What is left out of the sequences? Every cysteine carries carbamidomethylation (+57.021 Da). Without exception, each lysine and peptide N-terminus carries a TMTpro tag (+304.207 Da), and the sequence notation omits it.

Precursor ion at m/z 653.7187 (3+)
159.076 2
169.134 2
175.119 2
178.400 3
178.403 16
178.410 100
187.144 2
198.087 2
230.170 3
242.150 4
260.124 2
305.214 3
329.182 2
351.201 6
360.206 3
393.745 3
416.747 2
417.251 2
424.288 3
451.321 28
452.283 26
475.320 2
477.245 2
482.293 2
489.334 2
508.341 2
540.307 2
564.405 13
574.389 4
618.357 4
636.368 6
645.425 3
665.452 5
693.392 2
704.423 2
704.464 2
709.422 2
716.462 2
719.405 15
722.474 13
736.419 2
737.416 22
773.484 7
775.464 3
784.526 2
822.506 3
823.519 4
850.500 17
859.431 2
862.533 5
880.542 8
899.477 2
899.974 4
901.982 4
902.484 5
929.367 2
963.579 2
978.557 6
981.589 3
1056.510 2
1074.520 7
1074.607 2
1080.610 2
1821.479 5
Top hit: FPSTLQTGTGTLK
How sure: 99%
Elemental formula: C76[13C]14H149N17[15N]4O26
Precursor error: +0.5 ppm
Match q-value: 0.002
Precursor neutral mass: 1958.134 Da
Peptide ends: one end was not made by the enzyme
Order not fixed by the main ion series: P2-S3
Ions assigned: int(TG) = 159.076; int(LQ) = 242.150; int(TGT) = 260.124; tag ion = 305.214; a1 = 424.288; y1 = 451.321; b1 = 452.283; y7-H2O 2+ = 482.293; y2 = 564.405; b3-H2O = 618.357; b3 = 636.368; y3 = 665.452; y4-H2O = 704.464; a4 = 709.422; b4-H2O = 719.405; y4 = 722.474; b4 = 737.416; a5 = 822.506; y5 = 823.519; b5 = 850.500; y6-H2O = 862.533; y6 = 880.542; y7-H2O = 963.579; b6 = 978.557; y7 = 981.589

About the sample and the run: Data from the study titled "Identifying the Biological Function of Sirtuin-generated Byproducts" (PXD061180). Taxon: Homo sapiens. Recorded for this sample: strain: HCT116; material: cell lysate; extract: soluble fraction after 48-58 °C heat gradient; multiplexed treatments: water control, O-acetyl-ADP-ribose, ADP-ribose, nicotinamide, NAD, AMP (1 mM each). Protease: trypsin. The peptide ions were fragmented by HCD; the mass spectrometer was Orbitrap Fusion Lumos.